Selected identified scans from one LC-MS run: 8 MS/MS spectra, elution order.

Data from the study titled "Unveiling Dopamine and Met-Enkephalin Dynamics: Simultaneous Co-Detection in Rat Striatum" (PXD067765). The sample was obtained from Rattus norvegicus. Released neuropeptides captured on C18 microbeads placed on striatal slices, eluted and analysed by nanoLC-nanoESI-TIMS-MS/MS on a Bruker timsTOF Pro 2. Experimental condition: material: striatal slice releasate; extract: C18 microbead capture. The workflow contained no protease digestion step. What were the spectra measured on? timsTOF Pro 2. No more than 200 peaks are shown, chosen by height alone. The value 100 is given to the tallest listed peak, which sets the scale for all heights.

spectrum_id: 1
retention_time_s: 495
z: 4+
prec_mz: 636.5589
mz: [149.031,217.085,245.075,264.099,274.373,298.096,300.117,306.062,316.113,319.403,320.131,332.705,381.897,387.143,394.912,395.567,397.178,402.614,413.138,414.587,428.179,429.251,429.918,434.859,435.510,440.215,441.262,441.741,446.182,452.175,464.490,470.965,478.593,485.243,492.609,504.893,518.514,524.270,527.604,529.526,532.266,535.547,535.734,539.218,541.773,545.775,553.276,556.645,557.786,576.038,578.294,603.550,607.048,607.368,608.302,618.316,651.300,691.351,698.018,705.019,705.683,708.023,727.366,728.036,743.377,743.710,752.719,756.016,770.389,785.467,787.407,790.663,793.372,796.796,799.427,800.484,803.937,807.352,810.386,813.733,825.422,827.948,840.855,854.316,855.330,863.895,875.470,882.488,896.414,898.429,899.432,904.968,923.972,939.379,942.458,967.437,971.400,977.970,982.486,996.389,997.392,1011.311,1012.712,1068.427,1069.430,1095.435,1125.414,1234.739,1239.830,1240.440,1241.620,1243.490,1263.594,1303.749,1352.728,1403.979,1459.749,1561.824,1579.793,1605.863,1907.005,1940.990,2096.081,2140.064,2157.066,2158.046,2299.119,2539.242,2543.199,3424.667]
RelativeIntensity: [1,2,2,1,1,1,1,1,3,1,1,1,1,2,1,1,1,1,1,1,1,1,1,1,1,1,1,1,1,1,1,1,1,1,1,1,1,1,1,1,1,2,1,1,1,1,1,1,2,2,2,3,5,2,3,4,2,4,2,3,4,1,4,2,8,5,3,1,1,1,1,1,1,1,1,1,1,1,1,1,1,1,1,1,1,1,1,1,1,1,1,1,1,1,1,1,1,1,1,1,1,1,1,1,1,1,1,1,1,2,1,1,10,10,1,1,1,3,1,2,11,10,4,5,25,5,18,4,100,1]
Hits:
1. DEAASEAHQEGDTRTTKRGRART (prob. 90%)
What each peak is:
- 2543.199: precursor
- 2157.066: y19
- 2299.119: y21
- 1940.990: y17
- 1303.749: y11
- 743.377: y20^3
- 743.710: y20^3 iso1
- 2140.064: y19-17
- 2158.046: y19 iso1
- 316.113: b3
- 217.085: a2
- 1240.440: b12
- 245.075: b2
- 387.143: b4
- 557.786: y20^4
- 578.294: y15^3
- 1125.414: b11
- 492.609: y13^3
- 939.379: b9
- 298.096: b3-18
- 441.262: RGRA internal
- 1068.427: b10
- 1069.430: b10 iso1

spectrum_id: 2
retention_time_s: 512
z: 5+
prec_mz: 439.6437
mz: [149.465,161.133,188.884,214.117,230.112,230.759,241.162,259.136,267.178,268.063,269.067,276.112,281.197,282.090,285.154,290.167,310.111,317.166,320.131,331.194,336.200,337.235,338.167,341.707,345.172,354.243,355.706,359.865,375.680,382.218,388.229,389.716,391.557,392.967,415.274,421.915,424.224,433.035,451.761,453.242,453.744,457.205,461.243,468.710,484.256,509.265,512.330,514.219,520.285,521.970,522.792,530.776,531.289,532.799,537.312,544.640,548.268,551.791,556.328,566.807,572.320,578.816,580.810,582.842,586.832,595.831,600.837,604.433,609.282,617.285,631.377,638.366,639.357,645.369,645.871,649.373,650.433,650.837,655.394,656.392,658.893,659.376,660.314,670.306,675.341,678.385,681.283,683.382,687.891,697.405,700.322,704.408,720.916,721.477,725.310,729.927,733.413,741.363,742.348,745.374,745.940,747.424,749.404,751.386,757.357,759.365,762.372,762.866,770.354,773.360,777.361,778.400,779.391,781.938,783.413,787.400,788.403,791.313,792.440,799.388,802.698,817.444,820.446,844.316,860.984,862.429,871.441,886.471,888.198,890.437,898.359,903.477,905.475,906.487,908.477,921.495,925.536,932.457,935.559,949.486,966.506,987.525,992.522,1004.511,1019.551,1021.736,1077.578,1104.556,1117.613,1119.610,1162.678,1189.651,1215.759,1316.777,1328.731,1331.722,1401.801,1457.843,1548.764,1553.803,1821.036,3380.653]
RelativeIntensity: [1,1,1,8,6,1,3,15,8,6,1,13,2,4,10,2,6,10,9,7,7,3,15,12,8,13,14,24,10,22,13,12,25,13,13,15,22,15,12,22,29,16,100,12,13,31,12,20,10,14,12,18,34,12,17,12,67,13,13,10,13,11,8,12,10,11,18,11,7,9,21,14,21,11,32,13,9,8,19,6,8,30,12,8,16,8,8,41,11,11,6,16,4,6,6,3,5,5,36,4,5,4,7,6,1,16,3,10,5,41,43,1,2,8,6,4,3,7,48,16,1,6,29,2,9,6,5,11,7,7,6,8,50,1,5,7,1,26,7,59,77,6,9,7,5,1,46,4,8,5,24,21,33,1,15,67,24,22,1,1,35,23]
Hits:
1. RQIREHEKLVKTQSGQTR (prob. 99%)
What each peak is:
- 461.243: y4
- 548.268: y5
- 949.486: b7
- 905.475: y8
- 792.440: a6
- 1077.578: b8
- 777.361: y7
- 683.382: b5
- 820.446: b6
- 932.457: b7-17
- 359.865: b8^3
- 453.242: y8^2
- 655.394: a5
- 530.776: b8-17^2
- 537.312: b4-17
- 759.365: y7-18
- 259.136: y2-17
- 595.831: b9^2
- 645.369: b10^2
- 687.891: y12^2
- 285.154: b2
- 317.166: b7^3
- 586.832: b9-18^2
- 1117.613: y10
- 921.495: a7
- 1004.511: y9
- 656.392: a5 iso1
- 987.525: y9-17
- 1019.551: y17^2
- 747.424: y13-18^2
- 906.487: y8 iso1

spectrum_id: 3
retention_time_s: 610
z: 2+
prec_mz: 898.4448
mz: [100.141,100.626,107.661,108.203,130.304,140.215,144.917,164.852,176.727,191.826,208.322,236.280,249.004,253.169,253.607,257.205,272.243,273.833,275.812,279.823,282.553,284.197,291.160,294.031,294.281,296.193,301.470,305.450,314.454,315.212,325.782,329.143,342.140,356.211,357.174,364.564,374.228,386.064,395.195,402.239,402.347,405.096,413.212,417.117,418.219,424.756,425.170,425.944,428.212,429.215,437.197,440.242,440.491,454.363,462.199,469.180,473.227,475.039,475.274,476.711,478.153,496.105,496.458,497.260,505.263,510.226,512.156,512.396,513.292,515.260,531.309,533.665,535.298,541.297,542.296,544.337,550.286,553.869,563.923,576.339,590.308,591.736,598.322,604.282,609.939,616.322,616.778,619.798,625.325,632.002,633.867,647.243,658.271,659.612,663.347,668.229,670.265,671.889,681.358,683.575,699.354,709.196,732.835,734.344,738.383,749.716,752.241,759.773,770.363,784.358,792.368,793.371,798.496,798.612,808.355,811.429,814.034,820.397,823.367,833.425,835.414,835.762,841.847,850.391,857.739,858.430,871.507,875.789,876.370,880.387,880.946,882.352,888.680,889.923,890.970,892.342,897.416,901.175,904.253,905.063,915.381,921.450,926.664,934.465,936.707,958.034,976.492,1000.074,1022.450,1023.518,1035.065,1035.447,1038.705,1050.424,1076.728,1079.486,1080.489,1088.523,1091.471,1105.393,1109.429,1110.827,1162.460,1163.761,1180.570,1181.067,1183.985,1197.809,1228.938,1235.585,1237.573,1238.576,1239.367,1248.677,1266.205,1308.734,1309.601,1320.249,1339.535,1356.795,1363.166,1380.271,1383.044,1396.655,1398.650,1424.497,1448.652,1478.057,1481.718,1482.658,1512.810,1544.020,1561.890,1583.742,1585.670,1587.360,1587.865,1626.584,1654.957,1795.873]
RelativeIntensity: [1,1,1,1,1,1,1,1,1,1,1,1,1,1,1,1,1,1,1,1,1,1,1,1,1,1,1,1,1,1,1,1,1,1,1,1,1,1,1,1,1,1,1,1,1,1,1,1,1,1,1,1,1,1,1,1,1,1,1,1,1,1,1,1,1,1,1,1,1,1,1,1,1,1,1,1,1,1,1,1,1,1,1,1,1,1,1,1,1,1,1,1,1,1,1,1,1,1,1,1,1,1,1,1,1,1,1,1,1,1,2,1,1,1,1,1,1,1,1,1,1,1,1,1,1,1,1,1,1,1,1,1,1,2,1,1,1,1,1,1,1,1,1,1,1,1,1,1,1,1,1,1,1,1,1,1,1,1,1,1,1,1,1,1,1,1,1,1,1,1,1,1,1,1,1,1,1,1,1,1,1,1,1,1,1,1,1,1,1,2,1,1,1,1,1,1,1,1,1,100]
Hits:
1. IVTSSAGTGTTEDTEAKK (prob. 90%)
What each peak is:
- 1795.873: precursor
- 792.368: y16^2
- 889.923: precursor-17^2
- 1482.658: y15
- 1583.742: y16
- 1237.573: y12
- 699.354: b8-18
- 820.397: y7
- 1180.570: y11
- 1079.486: y10
- 732.835: y15-18^2
- 616.322: b7
- 921.450: y8
- 1238.576: y12 iso1
- 475.274: y4
- 976.492: b11
- 296.193: b3-18
- 598.322: b7-18
- 576.339: y5
- 1080.489: y10 iso1
- 541.297: b6-18

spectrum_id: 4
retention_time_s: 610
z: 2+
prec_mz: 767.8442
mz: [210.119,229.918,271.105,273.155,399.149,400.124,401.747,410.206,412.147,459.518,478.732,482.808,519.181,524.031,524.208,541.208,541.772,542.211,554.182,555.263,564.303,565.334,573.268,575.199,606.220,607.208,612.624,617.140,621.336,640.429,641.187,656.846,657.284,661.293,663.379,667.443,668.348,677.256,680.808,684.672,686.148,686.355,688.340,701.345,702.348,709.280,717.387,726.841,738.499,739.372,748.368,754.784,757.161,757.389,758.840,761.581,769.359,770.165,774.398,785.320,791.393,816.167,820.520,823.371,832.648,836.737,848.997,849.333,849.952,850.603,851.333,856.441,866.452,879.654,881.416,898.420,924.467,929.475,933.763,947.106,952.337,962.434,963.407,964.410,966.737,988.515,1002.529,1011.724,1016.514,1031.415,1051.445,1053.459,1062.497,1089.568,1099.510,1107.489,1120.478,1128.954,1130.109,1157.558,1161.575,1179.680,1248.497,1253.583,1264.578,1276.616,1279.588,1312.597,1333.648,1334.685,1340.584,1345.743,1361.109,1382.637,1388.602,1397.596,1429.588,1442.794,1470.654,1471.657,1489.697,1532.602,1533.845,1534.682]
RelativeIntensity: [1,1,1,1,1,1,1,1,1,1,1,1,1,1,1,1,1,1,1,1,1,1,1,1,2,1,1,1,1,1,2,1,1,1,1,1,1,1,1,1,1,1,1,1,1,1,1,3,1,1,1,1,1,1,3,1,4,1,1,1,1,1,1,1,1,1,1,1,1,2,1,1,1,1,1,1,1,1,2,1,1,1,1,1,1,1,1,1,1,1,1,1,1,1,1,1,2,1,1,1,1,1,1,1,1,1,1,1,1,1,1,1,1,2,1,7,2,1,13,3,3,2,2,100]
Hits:
1. HGSKYLATASTM(ox)DH (prob. 90%)
What each peak is:
- 1534.682: precursor
- 1397.596: y13
- 758.840: precursor-18^2
- 606.220: y5
- 739.372: b7-18
- 929.475: b9
- 849.333: y8
- 757.389: b7
- 410.206: b4
- 1340.584: y12
- 271.105: y2
- 962.434: y9
- 573.268: b5
- 519.181: y4
- 686.355: b6
- 400.124: y3-18
- 988.515: a10
- 677.256: y6
- 1276.616: y12-64
- 542.211: y5-64
- 555.263: b5-18
- 1253.583: y11
- 1264.578: b12
- 898.420: y9-64
- 668.348: b6-18
- 1107.489: y10-18
- 1099.510: b11-18
- 1016.514: b10

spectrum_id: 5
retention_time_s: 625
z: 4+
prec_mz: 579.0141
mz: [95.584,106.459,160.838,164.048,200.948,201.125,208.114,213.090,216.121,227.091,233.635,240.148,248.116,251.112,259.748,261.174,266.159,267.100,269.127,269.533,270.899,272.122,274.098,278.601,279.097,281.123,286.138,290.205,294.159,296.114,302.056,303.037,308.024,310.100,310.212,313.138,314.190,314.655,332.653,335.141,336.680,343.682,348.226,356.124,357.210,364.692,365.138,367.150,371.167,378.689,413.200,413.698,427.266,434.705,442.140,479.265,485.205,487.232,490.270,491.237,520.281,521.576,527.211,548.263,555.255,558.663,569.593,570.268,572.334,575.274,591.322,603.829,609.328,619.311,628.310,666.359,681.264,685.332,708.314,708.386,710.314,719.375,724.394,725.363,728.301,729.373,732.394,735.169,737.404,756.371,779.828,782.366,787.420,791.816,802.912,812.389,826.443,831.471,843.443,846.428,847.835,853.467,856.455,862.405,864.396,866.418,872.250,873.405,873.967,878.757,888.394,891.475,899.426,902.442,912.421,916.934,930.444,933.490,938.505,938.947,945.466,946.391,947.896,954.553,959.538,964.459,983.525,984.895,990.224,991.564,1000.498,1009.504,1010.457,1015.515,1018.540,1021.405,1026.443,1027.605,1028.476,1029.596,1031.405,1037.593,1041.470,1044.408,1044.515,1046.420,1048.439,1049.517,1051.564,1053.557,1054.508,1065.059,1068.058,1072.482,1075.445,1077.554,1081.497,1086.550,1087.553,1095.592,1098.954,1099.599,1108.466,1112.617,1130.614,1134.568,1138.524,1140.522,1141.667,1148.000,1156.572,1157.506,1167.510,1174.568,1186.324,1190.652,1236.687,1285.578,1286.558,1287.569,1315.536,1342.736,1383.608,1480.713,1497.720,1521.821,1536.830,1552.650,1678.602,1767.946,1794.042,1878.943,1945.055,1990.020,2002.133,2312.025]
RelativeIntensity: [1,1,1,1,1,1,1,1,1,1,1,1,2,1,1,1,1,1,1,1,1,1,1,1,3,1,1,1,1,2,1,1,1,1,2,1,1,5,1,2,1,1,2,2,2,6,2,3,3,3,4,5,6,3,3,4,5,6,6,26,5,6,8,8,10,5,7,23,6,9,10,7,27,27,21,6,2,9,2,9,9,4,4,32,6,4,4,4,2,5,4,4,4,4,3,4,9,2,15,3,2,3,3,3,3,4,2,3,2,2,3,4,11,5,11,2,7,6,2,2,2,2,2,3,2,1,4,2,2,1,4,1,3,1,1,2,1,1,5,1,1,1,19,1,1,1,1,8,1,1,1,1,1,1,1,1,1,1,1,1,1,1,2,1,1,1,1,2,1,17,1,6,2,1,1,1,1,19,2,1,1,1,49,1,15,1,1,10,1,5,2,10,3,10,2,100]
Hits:
1. FRVSEHSSPEEESSPHQRTS (prob. 99%)
What each peak is:
- 1383.608: y12
- 725.363: y6
- 619.311: b5
- 491.237: y4
- 570.268: b10-17^2
- 628.310: y5
- 1285.578: b11
- 899.426: y8
- 591.322: a5
- 930.444: b8
- 490.270: b4
- 1157.506: y10
- 314.655: y5^2
- 413.698: b7-17^2
- 902.442: a8
- 756.371: b6
- 1028.476: y9
- 413.200: b7-18^2
- 812.389: y7
- 378.689: b6^2
- 1010.457: b9-17
- 708.314: y6-17
- 1286.558: y11
- 847.835: y15^2
- 1138.524: b10-18
- 1009.504: b9-18
- 272.122: SSP internal
- 1287.569: y11 iso1

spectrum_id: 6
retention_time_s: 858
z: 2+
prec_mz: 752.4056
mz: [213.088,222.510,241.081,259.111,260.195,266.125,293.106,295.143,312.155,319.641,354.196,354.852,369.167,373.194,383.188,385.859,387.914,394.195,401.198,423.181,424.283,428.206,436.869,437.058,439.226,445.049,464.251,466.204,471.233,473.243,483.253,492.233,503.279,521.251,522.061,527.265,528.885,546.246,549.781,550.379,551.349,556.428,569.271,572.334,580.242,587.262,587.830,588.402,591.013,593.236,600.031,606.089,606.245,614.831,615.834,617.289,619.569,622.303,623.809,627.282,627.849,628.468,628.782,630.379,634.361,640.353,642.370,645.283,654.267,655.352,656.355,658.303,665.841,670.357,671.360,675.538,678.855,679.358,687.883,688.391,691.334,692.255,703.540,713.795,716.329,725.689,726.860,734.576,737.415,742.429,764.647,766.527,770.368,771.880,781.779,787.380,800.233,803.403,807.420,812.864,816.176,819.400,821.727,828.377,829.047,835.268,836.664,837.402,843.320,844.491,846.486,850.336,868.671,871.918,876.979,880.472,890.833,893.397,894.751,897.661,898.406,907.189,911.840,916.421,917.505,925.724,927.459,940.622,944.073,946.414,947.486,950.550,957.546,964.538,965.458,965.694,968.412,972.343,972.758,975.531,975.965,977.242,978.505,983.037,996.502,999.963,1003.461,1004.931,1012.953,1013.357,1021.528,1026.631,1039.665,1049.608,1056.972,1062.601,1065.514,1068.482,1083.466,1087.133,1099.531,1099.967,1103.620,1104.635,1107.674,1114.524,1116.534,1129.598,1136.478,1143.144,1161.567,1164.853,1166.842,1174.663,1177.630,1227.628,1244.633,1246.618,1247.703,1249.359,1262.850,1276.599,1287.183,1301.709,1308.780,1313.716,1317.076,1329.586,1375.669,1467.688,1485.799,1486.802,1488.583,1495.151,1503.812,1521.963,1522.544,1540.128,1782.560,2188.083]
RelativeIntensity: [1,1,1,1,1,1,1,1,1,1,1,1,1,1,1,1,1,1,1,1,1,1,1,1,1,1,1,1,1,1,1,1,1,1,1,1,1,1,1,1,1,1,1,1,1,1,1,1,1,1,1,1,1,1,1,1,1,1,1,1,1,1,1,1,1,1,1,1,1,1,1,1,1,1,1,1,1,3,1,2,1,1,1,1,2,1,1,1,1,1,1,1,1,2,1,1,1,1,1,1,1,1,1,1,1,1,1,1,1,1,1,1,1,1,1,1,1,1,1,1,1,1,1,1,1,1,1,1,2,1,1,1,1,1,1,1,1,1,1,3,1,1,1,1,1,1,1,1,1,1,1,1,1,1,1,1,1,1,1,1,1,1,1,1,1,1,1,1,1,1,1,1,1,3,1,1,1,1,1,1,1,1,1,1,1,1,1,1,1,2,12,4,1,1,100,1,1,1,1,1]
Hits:
1. ETVAKEEESLKLK (prob. 90%)
What each peak is:
- 1503.812: precursor
- 679.358: b12^2
- 975.531: y8
- 1174.663: y10
- 312.155: b3-18
- 846.486: y7
- 1116.534: b10
- 1244.633: b11
- 588.402: y5
- 587.830: y10^2
- 916.421: b8
- 670.357: b12-18^2
- 383.188: b4-18
- 1103.620: y9
- 260.195: y2
- 687.883: y12^2
- 213.088: b2-18
- 401.198: b4
- 787.380: b7
- 898.406: b8-18
- 1003.461: b9
- 394.195: b7^2

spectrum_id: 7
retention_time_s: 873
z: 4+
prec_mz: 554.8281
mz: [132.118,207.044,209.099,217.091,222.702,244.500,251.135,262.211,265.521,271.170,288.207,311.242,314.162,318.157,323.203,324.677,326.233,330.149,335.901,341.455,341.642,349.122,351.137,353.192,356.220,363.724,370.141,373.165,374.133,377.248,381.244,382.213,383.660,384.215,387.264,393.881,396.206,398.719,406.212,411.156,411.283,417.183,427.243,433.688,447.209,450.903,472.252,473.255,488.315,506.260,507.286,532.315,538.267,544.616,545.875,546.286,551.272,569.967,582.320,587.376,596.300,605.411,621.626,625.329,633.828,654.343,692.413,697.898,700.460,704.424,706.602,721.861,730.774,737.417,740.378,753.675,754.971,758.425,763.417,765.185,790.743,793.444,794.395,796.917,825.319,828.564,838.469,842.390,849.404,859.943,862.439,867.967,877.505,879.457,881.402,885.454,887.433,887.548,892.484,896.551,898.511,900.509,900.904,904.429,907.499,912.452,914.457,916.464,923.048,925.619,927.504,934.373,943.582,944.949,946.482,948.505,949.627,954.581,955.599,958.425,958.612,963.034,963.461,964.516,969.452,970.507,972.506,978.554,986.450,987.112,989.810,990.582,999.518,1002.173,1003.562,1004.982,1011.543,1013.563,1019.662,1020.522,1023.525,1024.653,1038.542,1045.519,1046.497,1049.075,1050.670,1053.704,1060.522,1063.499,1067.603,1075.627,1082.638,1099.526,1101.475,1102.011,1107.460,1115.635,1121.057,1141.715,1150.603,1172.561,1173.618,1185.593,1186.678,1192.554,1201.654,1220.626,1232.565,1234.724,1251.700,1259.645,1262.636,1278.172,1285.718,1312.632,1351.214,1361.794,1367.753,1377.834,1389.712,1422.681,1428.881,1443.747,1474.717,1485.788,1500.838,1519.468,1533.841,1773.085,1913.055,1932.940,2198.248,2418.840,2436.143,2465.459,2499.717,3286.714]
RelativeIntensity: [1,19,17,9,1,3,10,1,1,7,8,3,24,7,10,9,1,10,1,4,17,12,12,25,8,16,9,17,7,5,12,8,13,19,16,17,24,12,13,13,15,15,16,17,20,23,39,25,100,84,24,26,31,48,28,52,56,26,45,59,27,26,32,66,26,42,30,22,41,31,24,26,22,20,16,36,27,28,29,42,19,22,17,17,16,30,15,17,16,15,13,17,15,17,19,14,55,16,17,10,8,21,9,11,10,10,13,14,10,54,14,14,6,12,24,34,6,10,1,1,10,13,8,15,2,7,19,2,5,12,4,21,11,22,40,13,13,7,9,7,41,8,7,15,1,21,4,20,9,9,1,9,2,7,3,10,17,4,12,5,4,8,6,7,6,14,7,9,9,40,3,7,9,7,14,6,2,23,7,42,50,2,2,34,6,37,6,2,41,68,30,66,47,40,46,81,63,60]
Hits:
1. SEVKESKDFIKPKLVTVIR (prob. 90%)
What each peak is:
- 488.315: y4
- 506.260: b13^3
- 1773.085: y15
- 587.376: y5
- 925.619: y8
- 582.320: b10^2
- 700.460: y6
- 828.564: y7
- 1053.704: y9
- 387.264: y3
- 885.454: b8-18
- 288.207: y2
- 271.170: y2-17
- 1428.881: y12

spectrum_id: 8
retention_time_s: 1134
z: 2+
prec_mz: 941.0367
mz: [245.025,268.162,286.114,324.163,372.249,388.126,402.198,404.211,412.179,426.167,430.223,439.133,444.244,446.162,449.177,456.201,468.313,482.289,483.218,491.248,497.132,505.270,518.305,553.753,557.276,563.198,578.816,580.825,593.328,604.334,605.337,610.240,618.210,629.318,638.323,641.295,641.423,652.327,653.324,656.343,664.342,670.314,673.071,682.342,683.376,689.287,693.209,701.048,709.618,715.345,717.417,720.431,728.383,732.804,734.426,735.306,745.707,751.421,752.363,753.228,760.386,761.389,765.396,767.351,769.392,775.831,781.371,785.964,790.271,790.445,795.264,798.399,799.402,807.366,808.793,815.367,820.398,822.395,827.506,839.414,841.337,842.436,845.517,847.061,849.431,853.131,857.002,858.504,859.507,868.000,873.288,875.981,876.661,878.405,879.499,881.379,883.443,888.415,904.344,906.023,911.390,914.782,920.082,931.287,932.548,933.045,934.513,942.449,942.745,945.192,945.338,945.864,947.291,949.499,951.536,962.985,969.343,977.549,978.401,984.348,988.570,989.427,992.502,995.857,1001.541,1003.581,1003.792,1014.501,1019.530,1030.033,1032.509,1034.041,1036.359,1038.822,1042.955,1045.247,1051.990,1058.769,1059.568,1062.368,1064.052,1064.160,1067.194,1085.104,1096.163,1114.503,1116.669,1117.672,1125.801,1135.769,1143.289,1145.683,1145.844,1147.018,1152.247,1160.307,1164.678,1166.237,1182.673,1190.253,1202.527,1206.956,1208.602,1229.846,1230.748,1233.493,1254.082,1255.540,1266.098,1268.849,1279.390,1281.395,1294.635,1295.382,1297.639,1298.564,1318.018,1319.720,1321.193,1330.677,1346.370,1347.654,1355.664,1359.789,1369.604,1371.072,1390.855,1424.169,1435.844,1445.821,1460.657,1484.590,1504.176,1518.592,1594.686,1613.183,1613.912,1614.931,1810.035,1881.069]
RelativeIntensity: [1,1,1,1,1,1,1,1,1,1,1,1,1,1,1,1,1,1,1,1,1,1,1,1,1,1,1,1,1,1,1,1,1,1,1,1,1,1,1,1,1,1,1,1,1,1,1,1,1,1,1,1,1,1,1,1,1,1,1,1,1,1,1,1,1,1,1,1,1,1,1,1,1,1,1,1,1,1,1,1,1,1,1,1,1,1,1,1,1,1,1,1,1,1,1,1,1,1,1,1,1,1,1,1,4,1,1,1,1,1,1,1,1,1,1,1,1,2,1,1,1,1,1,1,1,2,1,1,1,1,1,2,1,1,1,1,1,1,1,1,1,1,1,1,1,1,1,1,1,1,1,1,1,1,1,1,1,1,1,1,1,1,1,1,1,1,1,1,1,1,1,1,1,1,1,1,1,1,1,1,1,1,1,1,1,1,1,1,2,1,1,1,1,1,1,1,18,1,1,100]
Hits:
1. APVPASELLASKILSRTQ (prob. 90%)
What each peak is:
- 1881.069: precursor
- 1613.912: y15
- 932.548: y8
- 1003.581: y9
- 652.327: b7
- 491.248: y4
- 1810.035: y17
- 1614.931: y15 iso1
- 604.334: y5
- 827.506: y7-18
- 845.517: y7
- 868.000: b17^2
- 717.417: y6
- 1116.669: y10
- 857.002: y16^2
- 505.270: b6-18
- 1117.672: y10 iso1
- 1445.821: y13
- 653.324: b7 iso1
- 268.162: b3
- 605.337: y5 iso1